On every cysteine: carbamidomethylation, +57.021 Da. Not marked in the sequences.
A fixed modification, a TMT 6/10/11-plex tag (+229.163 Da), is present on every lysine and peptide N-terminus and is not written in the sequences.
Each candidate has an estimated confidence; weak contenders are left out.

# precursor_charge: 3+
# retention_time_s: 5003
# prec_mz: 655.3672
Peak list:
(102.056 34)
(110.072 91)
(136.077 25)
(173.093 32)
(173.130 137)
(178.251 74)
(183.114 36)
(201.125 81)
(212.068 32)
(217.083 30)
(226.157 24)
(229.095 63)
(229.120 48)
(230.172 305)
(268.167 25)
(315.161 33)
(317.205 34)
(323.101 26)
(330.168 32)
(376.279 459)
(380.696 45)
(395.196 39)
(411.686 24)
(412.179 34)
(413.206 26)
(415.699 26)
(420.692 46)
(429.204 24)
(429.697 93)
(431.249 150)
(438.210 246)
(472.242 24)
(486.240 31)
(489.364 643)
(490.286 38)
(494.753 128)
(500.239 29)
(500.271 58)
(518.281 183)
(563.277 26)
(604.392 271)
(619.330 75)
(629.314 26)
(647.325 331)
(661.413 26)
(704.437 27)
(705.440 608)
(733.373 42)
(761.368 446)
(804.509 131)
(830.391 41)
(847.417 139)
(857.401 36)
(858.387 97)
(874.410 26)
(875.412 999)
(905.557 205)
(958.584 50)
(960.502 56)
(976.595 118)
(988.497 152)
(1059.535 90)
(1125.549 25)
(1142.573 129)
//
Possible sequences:
  SNSENNLATVTDLK: 99%
Mods: only the fixed ones; Formula: C77[13C]8H144N20[15N]2O30; Calculated mass: 1963.0628 Da; Error: +8.6 ppm; Backbone bonds with an ion: 13 of 13; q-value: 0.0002; From protein: Methyl-accepting chemotaxis sensory transducer with Cache sensor (Dhaf_3478, B8FQ35); Species: Desulfitobacterium hafniense; Measured neutral mass: 1963.080 Da; Stretches of unproven order: none
Labelled peaks:
b6 875.412
y2 489.364
y4 705.440
y1 376.279
b5 761.368
b4 647.325
whole tag 230.172
y3 604.392
y6 905.557
b3 518.281
b7 988.497
b2 431.249
a6 847.417
internal TV-CO 173.130
y5 804.509
b9-H2O 1142.573
y7 976.595
b6-NH3 858.387
b8 1059.535
internal TV 201.125
a4 619.330
internal NN 229.095
b3-H2O 500.271
a7 960.502
y7-H2O 958.584
internal DL 229.120
a5 733.373
a3 490.286
b6-H2O 857.401
internal TV-H2O 183.114
imm. E 102.056
b1 317.205
internal TDL 330.168
internal AT 173.093
internal SE 217.083
b4-H2O 629.314

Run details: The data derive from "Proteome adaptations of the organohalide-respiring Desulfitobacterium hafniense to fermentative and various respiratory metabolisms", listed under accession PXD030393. Species: Desulfitobacterium hafniense DCB-2. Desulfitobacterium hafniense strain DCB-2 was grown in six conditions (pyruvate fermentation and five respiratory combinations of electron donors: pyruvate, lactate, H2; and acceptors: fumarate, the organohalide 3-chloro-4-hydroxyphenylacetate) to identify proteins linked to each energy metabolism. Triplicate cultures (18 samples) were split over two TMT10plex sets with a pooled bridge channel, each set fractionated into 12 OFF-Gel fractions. Conditions of this sample: strain: DCB-2; material: cells; extract: OFF-Gel peptide fraction; fraction: 02. Cleaved with trypsin. Mass spectrometer Orbitrap Fusion Lumos, fragmentation HCD.